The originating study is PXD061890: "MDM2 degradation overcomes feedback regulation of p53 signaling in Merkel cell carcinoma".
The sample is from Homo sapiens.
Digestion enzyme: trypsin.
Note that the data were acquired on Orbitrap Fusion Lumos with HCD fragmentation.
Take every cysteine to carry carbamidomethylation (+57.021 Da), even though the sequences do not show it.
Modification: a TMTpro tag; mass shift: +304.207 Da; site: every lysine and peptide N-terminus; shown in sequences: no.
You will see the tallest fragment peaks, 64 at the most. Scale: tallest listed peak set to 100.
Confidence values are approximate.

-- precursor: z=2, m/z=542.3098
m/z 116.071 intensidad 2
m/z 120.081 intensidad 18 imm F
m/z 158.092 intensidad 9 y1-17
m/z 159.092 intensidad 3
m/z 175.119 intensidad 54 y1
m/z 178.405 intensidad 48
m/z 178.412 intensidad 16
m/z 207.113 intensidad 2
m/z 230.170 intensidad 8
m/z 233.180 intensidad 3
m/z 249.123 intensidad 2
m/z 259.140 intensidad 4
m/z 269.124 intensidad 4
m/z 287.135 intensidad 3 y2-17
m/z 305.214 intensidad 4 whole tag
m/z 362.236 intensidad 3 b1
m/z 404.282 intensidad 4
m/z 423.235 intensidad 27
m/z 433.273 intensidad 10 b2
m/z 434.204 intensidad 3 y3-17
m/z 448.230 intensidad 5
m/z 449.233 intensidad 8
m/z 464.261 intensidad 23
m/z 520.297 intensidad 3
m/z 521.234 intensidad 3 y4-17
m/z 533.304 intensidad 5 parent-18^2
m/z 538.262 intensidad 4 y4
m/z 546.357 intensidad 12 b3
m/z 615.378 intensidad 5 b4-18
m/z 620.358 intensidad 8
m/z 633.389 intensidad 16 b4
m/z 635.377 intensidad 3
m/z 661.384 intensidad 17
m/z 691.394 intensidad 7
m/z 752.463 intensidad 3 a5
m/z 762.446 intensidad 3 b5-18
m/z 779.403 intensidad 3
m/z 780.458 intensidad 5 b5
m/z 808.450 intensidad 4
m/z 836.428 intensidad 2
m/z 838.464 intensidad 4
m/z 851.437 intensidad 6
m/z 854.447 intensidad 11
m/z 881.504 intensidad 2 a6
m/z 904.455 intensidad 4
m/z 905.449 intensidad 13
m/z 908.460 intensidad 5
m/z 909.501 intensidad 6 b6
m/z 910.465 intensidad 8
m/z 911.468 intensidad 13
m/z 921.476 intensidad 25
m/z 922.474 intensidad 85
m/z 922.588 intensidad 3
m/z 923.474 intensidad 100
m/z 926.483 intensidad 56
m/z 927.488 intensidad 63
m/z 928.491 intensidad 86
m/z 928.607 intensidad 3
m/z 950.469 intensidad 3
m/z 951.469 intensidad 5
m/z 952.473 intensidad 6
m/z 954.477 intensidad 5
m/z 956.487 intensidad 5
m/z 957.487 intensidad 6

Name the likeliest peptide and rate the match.
GALSFER
Reliability: 0.98
Runners-up: nothing close

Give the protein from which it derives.
WD and tetratricopeptide repeats protein 1 (WDTC1, Q8N5D0), residues 19 to 25.

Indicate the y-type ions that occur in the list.
y1 and y4.

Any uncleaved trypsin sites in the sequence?
None were missed.

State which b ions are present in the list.
b1, b2, b3, b4, b5 and b6.